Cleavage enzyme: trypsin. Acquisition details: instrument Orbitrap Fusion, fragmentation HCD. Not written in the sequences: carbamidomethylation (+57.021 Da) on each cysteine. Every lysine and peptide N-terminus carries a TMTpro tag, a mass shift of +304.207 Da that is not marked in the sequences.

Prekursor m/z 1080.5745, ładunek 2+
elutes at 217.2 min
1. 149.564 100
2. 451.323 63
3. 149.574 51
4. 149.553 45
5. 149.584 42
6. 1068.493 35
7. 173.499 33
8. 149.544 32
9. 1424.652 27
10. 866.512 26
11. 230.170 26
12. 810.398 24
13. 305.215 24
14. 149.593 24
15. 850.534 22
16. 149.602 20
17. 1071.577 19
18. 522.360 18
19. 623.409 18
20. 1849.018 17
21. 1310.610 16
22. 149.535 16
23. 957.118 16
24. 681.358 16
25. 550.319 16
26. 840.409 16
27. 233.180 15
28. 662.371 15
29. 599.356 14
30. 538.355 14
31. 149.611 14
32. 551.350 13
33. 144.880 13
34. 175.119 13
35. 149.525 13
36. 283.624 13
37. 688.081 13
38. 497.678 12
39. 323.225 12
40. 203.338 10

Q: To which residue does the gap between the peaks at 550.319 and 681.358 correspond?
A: Difference 131.039, in line with methionine (M) (residue mass 131.040).

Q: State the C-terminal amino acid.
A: K = lysine.

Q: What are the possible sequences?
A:
* GSTMEEELENITAK [firm]

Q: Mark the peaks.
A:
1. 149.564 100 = unknown
2. 451.323 63 = y1
3. 149.574 51 = unknown
4. 149.553 45 = unknown
5. 149.584 42 = unknown
6. 1068.493 35 = b7
7. 173.499 33 = unknown
8. 149.544 32 = unknown
9. 1424.652 27 = b10
10. 866.512 26 = unknown
11. 230.170 26 = unknown
12. 810.398 24 = b5
13. 305.215 24 = whole tag
14. 149.593 24 = unknown
15. 850.534 22 = y5
16. 149.602 20 = unknown
17. 1071.577 19 = precursor-H2O++
18. 522.360 18 = y2
19. 623.409 18 = y3
20. 1849.018 17 = unknown
21. 1310.610 16 = b9
22. 149.535 16 = unknown
23. 957.118 16 = unknown
24. 681.358 16 = b4
25. 550.319 16 = b3
26. 840.409 16 = unknown
27. 233.180 15 = unknown
28. 662.371 15 = unknown
29. 599.356 14 = unknown
30. 538.355 14 = unknown
31. 149.611 14 = unknown
32. 551.350 13 = unknown
33. 144.880 13 = unknown
34. 175.119 13 = unknown
35. 149.525 13 = unknown
36. 283.624 13 = unknown
37. 688.081 13 = unknown
38. 497.678 12 = unknown
39. 323.225 12 = unknown
40. 203.338 10 = unknown